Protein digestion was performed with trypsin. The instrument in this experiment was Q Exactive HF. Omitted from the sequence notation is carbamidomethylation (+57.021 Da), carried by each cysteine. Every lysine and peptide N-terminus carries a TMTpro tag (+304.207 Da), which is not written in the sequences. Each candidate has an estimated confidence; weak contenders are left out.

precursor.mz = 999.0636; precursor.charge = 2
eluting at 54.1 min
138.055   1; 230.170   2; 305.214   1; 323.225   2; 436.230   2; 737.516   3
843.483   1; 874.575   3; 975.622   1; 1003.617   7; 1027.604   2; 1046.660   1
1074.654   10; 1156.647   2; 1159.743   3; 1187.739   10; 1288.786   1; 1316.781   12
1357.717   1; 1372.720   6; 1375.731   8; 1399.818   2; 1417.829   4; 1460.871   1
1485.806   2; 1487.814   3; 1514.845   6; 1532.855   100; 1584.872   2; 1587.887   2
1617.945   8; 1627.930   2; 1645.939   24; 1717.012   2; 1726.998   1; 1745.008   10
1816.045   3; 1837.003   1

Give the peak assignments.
{"737.516": "b1", "874.575": "b2", "1003.617": "b3", "1074.654": "b4", "1187.739": "b5", "1316.781": "b6", "1417.829": "b7", "1532.855": "b8", "1645.939": "b9", "1745.008": "b10", "1816.045": "b11", "1399.818": "b7-H2O", "1514.845": "b8-H2O", "1627.930": "b9-H2O", "1726.998": "b10-H2O", "975.622": "a3", "1046.660": "a4", "1159.743": "a5", "1288.786": "a6", "1617.945": "a9", "1717.012": "a10", "305.214": "whole tag"}

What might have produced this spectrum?
* KHEAIETDIVAY (0.99)

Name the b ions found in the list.
b1, b2, b3, b4, b5, b6, b7, b8, b9, b10 and b11.

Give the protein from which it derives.
Spectrin beta chain, non-erythrocytic 2 (Sptbn2, Q9QWN8), residues 466 to 477.

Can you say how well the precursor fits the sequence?
The calculated m/z is 999.0636, so the error is 0.0 ppm.

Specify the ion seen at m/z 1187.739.
m/z 1187.739 is assigned as b5, that is, the first 5 residues (KHEAI), charge 1+.